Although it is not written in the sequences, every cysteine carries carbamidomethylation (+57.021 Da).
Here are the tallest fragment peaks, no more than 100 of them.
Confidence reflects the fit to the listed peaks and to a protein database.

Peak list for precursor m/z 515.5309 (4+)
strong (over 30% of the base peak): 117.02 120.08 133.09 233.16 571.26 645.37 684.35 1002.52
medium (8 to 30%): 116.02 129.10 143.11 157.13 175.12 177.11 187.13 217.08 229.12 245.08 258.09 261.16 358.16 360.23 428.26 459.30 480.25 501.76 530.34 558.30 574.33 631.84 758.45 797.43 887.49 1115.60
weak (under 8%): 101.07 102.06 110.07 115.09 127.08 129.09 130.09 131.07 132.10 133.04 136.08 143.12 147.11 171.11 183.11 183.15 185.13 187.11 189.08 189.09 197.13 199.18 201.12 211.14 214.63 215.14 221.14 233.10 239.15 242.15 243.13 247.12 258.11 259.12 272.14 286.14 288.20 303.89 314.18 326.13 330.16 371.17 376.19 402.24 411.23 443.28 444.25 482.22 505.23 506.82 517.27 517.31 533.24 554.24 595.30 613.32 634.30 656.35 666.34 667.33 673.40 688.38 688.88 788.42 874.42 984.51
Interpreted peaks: y1 +K 147.11, y3 +GR 360.23, y4 +V 459.30, y5 +A 530.34, y6 +D 645.37, y7 +I 758.45, y8 +E 887.49, y8²⁺ 444.25, y9 +D 1002.52, y9²⁺ 501.76, y10 +I 1115.60, y10²⁺ 558.30, y11²⁺ +F 631.84, y12²⁺ +L 688.38, b3 +KNA 314.18, b4 +P 411.23, b5 +C 571.26, b5²⁺ 286.14, b6 +I 684.35, b7 +L 797.43, y1-H2O 129.10, y1-NH3 130.09, y9-H2O 984.51, b5-NH3 554.24, b6-H2O 666.34, b6-NH3 667.33, a6 656.35, int IDE 358.16, int PCI 371.17, int FID 376.19, int FIDE 505.23, immonium E 102.06, immonium F 120.08, immonium C(cam) 133.04, y12²⁺ iso1 688.88
Putative IDs: {"KNAPCILFIDEIDAVGRK": "confident"}
Mods: only the fixed ones
Formula: C91H151N25O27S
Calculated mass: 2058.0932 Da
Precursor mass error: +0.6 ppm
Intensity explained: 44%
Bond coverage: 14 of 17
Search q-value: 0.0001
Protein match: Mitochondrial inner membrane m-AAA protease component AFG3L2 (AFG3L2, Q9Y4W6)
Protein positions: 398-415
Organism: Homo sapiens

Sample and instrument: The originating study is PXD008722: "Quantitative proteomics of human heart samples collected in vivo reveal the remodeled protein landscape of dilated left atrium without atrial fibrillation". The sample was obtained from Homo sapiens. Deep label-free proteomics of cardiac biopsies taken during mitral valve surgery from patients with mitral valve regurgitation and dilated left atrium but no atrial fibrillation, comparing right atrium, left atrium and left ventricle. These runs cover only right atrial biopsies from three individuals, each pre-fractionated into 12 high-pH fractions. Sample conditions: material: right atrium biopsy; clinical group: mitral valve regurgitation; fraction: 4. Proteolysis: trypsin. Mass spectrometer: Q Exactive. Fragmentation method: HCD.